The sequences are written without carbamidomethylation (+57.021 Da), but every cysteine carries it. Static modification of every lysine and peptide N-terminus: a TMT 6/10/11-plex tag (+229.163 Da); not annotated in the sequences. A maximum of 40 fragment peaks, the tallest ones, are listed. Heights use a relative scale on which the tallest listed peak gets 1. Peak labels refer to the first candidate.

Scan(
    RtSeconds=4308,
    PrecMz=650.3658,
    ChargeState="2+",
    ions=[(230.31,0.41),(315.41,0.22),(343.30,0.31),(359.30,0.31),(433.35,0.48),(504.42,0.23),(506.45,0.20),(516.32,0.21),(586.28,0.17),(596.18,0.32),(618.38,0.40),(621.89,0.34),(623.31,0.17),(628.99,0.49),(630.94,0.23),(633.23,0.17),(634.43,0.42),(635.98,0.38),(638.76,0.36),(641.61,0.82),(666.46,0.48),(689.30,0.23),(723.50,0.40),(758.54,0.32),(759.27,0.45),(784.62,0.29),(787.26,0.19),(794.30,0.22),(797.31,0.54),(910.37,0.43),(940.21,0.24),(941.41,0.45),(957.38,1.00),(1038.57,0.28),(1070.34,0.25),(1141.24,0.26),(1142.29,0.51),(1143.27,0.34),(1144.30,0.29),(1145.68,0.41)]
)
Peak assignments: 666.46 [y5] | 794.30 [y6 +Q] | 957.38 [y7 +Y] | 343.30 [b1 +I] | 506.45 [b2 +Y] | 634.43 [b3 +Q] | 797.31 [b4 +Y] | 910.37 [b5 +I] | 1038.57 [b6 +Q] | 315.41 [a1] | 641.61 [prec-H2O++]
ID: IYQYIQSR - near certain
Modifications: only the fixed ones; Elemental formula: C57[13C]4H95N14[15N]O16; Error: -1.2 ppm; Matched intensity: 35%; Bond coverage: 6 of 7; Observed mass: 1298.717 Da; Order not shown by the fragments: S7-R8

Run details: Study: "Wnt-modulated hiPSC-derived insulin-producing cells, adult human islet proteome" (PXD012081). The origin of the sample is Homo sapiens. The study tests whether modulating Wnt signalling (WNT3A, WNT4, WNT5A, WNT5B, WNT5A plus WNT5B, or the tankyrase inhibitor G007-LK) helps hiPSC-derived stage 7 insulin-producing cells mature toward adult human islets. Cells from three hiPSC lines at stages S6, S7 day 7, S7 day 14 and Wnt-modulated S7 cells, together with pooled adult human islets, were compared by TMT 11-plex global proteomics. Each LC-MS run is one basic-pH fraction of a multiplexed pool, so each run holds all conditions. Enzyme used for proteolysis: trypsin. The fragmentation method was CID, and the measurements were made on Orbitrap Fusion. Fragments were measured at unit resolution, so match them within 0.5 m/z.